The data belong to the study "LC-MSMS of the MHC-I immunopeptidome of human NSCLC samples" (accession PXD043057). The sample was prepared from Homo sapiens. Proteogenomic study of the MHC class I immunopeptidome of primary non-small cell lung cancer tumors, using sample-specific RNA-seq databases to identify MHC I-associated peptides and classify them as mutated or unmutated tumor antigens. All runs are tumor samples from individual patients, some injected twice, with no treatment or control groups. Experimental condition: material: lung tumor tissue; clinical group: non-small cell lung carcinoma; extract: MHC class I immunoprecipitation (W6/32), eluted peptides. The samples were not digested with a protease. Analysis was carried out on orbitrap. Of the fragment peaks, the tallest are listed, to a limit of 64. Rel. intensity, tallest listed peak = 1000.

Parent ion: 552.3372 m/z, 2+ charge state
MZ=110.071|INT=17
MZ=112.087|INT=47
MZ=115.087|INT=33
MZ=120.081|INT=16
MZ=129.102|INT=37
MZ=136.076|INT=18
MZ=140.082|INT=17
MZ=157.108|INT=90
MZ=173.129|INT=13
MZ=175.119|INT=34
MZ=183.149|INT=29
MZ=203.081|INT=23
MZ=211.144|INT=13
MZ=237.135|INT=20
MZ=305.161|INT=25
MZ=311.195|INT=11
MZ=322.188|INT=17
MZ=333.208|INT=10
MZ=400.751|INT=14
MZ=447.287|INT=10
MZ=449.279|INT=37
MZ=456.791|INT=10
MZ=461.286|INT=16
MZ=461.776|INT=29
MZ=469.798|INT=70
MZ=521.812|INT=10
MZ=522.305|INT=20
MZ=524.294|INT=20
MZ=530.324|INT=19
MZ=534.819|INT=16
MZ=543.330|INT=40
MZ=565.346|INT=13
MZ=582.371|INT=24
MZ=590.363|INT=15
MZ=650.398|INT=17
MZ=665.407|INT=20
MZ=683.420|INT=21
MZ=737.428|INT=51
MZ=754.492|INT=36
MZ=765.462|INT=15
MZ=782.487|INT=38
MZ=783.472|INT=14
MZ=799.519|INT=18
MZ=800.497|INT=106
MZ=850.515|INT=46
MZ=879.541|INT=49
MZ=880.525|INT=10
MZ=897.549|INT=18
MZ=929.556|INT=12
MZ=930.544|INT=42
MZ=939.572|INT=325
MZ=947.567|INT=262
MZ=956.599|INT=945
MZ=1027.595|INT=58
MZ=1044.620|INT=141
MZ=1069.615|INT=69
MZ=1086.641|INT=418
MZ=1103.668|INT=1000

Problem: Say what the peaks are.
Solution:
322.188  y2
522.305  y4
650.398  y5
737.428  y6
850.515  y7
947.567  y8
582.371  b5
683.420  b6
782.487  b7
469.798  b8(2+)
305.161  y2-NH3
929.556  y8-H2O
930.544  y8-NH3
237.135  b2-NH3
565.346  b5-NH3
665.407  b6-H2O
333.208  b6-H2O(2+)
765.462  b7-NH3
461.286  b8-NH3(2+)
754.492  a7
543.330  precursor-H2O(2+)
1103.668  precursor
112.087  imm. R-NH3
120.081  imm. F

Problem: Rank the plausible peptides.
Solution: RPLSKTVRF
Match confidence: almost certain